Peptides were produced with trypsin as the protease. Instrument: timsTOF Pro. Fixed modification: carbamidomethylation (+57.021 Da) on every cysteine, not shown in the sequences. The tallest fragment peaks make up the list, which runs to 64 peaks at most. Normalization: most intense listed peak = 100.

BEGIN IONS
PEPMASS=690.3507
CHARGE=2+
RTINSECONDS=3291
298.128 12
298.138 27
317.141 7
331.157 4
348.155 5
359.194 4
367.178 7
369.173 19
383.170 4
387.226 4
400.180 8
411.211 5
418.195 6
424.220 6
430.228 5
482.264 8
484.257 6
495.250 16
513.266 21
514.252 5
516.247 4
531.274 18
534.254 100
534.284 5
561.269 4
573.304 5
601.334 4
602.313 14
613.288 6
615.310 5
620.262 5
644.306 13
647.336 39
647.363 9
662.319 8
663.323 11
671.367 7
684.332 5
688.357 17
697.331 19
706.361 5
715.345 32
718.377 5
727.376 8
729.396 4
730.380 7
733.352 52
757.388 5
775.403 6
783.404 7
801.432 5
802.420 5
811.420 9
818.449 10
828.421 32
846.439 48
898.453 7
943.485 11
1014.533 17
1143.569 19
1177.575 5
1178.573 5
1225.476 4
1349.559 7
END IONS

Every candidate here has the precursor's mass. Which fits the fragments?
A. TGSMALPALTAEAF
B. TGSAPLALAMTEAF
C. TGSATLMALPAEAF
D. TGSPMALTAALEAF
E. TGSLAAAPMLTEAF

Choice C (TGSATLMALPAEAF). Matches among the b and y ions: 4 for A, 3 for B, 12 for C, 2 for D and 4 for E.

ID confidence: 99%
Peaks accounted for: 534.254: y5; 647.336: y6; 718.377: y7; 317.141: b4; 418.195: b5; 531.274: b6; 662.319: b7; 733.352: b8; 846.439: b9; 943.485: b10; 1014.533: b11; 1143.569: b12; 348.155: y3-H2O; 516.247: y5-H2O; 400.180: b5-H2O; 513.266: b6-H2O; 644.306: b7-H2O; 715.345: b8-H2O; 828.421: b9-H2O; 298.138: internal-PAE; 369.173: internal-PAEA